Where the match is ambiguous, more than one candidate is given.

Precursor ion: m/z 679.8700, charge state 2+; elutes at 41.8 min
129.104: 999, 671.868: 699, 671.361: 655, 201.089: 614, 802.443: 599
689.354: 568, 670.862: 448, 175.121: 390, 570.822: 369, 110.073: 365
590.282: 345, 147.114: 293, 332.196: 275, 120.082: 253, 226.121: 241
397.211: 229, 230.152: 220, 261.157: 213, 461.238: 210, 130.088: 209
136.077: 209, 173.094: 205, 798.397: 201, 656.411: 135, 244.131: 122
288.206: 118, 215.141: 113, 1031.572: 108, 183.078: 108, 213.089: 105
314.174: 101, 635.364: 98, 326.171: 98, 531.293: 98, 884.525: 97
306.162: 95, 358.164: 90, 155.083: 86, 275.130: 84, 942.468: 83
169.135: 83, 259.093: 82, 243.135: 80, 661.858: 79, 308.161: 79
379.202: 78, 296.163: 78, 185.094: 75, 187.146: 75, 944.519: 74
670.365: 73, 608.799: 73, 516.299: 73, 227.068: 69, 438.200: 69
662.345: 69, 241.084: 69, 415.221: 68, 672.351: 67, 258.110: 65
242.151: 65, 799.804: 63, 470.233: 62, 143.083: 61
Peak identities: 129.104 -> y1-H2O, 671.868 -> precursor-NH3 2+ iso1, 671.361 -> precursor-NH3 2+, 802.443 -> y7, 689.354 -> y6, 670.862 -> precursor-H2O 2+, 590.282 -> y5, 147.114 -> y1, 332.196 -> y3, 261.157 -> y2, 461.238 -> y4, 130.088 -> y1-NH3, 244.131 -> y2-NH3, 358.164 -> internal VEE
Leading candidate: (ac)-TKERIVEEANK, probability 0.99
Elemental formula: C57H99N17O21
Precursor error: +3.9 ppm
Bond coverage: 7 of 10
Protein match: Heme oxygenase 2 (HMOX2, P30519)
Position in protein: 215-225
Neutral mass: 1357.725 Da

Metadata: In terms of species, the sample is from Homo sapiens. Proteolysis was carried out with trypsin. Fragmentation method: HCD.